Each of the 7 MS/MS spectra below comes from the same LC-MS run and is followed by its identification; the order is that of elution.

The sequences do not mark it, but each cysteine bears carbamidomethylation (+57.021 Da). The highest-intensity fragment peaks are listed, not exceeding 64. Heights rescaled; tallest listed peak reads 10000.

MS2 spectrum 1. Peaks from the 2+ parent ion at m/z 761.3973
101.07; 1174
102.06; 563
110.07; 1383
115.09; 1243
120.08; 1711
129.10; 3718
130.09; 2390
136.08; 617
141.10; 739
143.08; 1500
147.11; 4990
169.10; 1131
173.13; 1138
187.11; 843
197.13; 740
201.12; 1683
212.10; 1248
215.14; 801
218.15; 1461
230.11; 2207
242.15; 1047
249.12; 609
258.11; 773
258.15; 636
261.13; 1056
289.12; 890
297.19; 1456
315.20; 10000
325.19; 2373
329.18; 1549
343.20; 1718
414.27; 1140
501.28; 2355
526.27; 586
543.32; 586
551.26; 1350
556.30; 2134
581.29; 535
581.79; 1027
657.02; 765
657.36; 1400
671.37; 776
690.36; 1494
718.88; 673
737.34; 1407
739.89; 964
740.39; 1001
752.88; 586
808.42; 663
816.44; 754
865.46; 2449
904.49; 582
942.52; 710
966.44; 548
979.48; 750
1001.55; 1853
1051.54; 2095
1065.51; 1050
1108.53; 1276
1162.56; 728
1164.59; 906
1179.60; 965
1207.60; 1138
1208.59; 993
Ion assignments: 101.07 Imm-Q, 102.06 Imm-E, 110.07 Imm-H, 115.09 a1, 129.10 y1-H2O, 130.09 y1-NH3, 141.10 int. PA-CO, 143.08 b1, 147.11 y1, 169.10 int. PA, 197.13 int. VP, 201.12 y2-NH3, 212.10 b2-H2O, 218.15 y2, 230.11 b2, 242.15 int. LQ, 258.11 int. QE, 297.19 y3-H2O, 315.20 y3, 325.19 b3-H2O, 329.18 int. SLQ, 343.20 b3, 414.27 y4, 526.27 y9 2+, 543.32 y5, 581.29 y10-H2O 2+, 581.79 y10-NH3 2+, 671.37 y6, 690.36 y12 2+, 752.88 precursor-NH3 2+, 808.42 y7, 865.46 y8, 979.48 b8, 1051.54 y9, 1108.53 b9, 1162.56 y10-NH3, 1179.60 y10, 1207.60 b10
Candidate: [Carbamyl]-VSLQWGHQEVPAK (almost certain)
Formula: C68H104N20O20
Theoretical neutral mass: 1520.7736 Da

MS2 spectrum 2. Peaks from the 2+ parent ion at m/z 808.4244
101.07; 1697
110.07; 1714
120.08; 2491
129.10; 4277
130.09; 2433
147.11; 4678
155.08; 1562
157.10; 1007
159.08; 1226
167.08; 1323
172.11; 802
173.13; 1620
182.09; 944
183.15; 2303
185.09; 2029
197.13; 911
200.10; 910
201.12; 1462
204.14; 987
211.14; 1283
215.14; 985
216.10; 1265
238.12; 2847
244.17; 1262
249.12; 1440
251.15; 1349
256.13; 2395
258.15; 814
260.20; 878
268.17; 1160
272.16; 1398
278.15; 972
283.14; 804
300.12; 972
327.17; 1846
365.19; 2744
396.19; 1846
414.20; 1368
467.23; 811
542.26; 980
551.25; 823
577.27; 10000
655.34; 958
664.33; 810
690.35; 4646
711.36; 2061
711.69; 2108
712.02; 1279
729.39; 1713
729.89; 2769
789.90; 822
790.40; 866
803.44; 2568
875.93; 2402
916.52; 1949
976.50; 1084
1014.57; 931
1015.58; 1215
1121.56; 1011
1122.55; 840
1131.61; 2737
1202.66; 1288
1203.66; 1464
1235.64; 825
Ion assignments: 101.07 Imm-Q, 129.10 y1-H2O, 130.09 y1-NH3, 147.11 y1, 157.10 int. SP-CO, 159.08 b2, 167.08 int. SP-H2O, 183.15 int. LP-CO, 185.09 int. SP, 211.14 int. LP, 216.10 int. SQ, 238.12 b3-H2O, 256.13 b3, 278.15 y2, 300.12 int. PDS, 327.17 int. PSAA, 365.19 y3, 396.19 b5-H2O, 414.20 b5, 467.23 b6-H2O, 542.26 int. PSAASQ, 577.27 y5, 690.35 y6, 729.39 y14 2+, 729.89 y14 2+ M+1, 803.44 y7, 916.52 y8, 1131.61 y10, 1202.66 y11, 1203.66 y11 M+1
Candidate: ASPSAASQLILPDSMK (almost certain)
Formula: C69H118N18O24S
Theoretical neutral mass: 1614.8287 Da

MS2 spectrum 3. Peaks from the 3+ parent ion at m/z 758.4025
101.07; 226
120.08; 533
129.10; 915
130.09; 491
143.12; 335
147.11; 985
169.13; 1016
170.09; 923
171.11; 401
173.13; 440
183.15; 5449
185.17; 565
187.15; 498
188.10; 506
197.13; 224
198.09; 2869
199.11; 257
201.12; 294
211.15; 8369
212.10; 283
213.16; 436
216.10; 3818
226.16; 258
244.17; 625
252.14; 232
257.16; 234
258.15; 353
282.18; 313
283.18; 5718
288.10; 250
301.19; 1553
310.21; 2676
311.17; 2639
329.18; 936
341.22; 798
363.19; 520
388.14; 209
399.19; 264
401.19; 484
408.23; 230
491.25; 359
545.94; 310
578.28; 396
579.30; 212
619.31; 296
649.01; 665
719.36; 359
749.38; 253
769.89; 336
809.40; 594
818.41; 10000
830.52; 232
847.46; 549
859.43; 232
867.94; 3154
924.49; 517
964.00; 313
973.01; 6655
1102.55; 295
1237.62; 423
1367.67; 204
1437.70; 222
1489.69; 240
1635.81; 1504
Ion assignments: 101.07 Imm-Q, 120.08 Imm-F, 129.10 y1-H2O, 130.09 y1-NH3, 147.11 y1, 169.13 int. VP-CO, 171.11 int. PT-CO, 173.13 int. IS-CO, 183.15 int. IP-CO, 185.17 int. IV-CO, 188.10 a3, 197.13 int. VP, 198.09 b3-H2O, 199.11 int. PT, 201.12 int. IS, 211.15 int. IP, 213.16 int. IV, 216.10 b3, 258.15 y2-H2O, 301.19 a4, 310.21 int. PIV, 311.17 b4-H2O, 329.18 b4, 363.19 y3, 399.19 int. PTAE, 408.23 b5-H2O, 491.25 y5, 578.28 y6, 619.31 y11 2+, 719.36 y13 2+, 769.89 y14 2+, 809.40 y15-H2O 2+, 818.41 y15 2+, 847.46 y8, 859.43 y16-NH3 2+, 867.94 y16 2+, 924.49 y17 2+, 964.00 y18-H2O 2+, 973.01 y18 2+, 1237.62 y11, 1437.70 y13, 1635.81 y15
Candidate: GGTIPIVPTAEFQDRISGASEK (almost certain)
Formula: C99H161N27O34
Theoretical neutral mass: 2272.1699 Da

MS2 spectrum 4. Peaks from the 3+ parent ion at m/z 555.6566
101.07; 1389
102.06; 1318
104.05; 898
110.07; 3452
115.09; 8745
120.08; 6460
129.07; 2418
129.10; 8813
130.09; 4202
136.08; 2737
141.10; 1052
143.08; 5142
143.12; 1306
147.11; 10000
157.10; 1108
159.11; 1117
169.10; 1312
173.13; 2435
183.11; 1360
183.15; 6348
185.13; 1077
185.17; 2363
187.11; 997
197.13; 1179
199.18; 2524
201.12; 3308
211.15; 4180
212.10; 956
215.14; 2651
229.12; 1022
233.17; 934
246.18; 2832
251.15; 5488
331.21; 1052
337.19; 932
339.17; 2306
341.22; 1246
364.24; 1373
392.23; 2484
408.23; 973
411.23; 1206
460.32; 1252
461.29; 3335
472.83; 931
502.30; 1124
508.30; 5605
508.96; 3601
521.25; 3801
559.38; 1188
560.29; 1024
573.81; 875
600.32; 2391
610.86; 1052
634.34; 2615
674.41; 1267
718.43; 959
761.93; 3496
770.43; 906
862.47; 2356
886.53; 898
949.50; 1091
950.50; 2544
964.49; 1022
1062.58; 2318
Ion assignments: 104.05 Imm-M, 110.07 Imm-H, 115.09 a2, 129.10 y1-H2O, 130.09 y1-NH3, 143.08 b2, 147.11 y1, 246.18 y2, 364.24 int. ILH, 460.32 y4, 461.29 int. PILH, 508.30 y14 3+, 559.38 y5, 600.32 y11 2+, 674.41 y6, 761.93 y14 2+, 862.47 y8, 949.50 y9, 1062.58 y10
Candidate: AAPILHLSGMDVTIVK (almost certain)
Formula: C75H129N19O21S
Theoretical neutral mass: 1663.9331 Da

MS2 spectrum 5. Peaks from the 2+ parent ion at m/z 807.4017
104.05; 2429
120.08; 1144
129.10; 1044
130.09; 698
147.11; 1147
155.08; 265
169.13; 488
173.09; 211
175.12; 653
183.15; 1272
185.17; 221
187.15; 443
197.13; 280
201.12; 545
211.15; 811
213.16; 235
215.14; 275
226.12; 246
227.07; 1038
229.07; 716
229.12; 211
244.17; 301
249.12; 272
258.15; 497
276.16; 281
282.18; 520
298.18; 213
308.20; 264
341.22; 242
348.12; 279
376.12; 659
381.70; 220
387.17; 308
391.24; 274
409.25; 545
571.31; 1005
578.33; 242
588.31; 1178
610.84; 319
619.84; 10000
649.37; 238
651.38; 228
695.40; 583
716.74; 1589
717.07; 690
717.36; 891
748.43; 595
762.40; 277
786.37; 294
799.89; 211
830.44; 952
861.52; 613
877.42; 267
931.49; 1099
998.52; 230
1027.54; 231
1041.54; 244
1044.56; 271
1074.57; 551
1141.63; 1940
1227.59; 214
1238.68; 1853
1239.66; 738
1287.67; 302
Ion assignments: 104.05 Imm-M, 175.12 y1, 183.15 int. PL-CO, 187.15 int. LT-CO, 197.13 int. LT-H2O, 211.15 int. PL, 215.14 int. LT, 227.07 b2-H2O, 308.20 int. PPL, 348.12 a3, 376.12 b3, 409.25 int. PPLT, 571.31 y10 2+, 588.31 y5, 610.84 y11-H2O 2+, 619.84 y11 2+, 651.38 int. PPLTLE, 717.36 y6, 830.44 y7, 931.49 y8, 1027.54 y9-NH3, 1141.63 y10, 1238.68 y11
Candidate: [Acetyl]-SDMPPLTLEGIQDR (almost certain)
Formula: C68H112N18O25S
Theoretical neutral mass: 1612.7767 Da

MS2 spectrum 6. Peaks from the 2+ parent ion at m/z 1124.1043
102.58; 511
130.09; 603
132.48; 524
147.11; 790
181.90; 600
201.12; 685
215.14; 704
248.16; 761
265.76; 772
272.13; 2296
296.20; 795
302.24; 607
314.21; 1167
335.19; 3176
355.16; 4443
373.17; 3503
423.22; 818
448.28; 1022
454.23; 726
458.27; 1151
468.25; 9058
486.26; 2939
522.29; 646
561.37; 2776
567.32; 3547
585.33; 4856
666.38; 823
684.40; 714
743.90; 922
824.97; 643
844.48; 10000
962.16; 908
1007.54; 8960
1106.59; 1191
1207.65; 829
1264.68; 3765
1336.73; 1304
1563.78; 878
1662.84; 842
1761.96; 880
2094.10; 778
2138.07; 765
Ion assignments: 130.09 y1-NH3, 147.11 y1, 201.12 int. VT, 215.14 int. TI, 248.16 y2, 272.13 b3, 296.20 int. VTI-H2O, 314.21 int. VTI, 335.19 y3, 355.16 b4-H2O, 373.17 b4, 448.28 y4, 458.27 a5, 468.25 b5-H2O, 486.26 b5, 561.37 y5, 567.32 b6-H2O, 585.33 b6, 666.38 b7-H2O, 684.40 b7, 844.48 y8, 1007.54 y9, 1264.68 y12, 1761.96 y17
Candidate: GDVTIVVNNAGTVYPADLLSTK (almost certain)
Formula: C99H163N25O34
Theoretical neutral mass: 2246.1794 Da

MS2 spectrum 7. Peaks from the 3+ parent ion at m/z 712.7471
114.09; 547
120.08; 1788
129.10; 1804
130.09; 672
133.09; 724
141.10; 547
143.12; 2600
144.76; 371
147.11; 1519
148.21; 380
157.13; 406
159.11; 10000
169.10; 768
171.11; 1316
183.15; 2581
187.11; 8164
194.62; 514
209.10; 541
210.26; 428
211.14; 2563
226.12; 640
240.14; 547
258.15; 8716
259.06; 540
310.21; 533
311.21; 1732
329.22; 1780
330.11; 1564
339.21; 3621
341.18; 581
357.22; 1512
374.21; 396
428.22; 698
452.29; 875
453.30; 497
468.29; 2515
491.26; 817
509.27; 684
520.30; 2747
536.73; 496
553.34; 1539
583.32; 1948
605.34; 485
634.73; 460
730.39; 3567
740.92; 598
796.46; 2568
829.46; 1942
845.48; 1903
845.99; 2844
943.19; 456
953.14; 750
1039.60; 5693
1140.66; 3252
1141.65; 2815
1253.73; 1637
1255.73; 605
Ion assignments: 120.08 Imm-F, 129.10 y1-H2O, 130.09 y1-NH3, 143.12 int. VA-CO, 147.11 y1, 159.11 a2, 169.10 b2-H2O, 171.11 int. VA, 183.15 int. PI-CO, 187.11 b2, 209.10 int. AH, 211.14 int. PI, 226.12 int. PAG, 240.14 b3-H2O, 258.15 b3, 310.21 int. PIV, 329.22 a4, 339.21 b4-H2O, 357.22 b4, 452.29 int. PAGLI, 468.29 y4, 520.30 y9 2+, 553.34 int. PAGLIT, 583.32 y5, 730.39 y6, 796.46 y15 2+, 829.46 y7, 1039.60 y9, 1253.73 y11
Candidate: SVAVSTPAGLITPIVFN[Deamidated]AHIK (almost certain)
Formula: C99H162N24O28
Theoretical neutral mass: 2135.1990 Da

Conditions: The sample was sourced from Homo sapiens. The sample: method: Q Exactive, LC-MS/MS. Tandem mass spectra were obtained by HCD.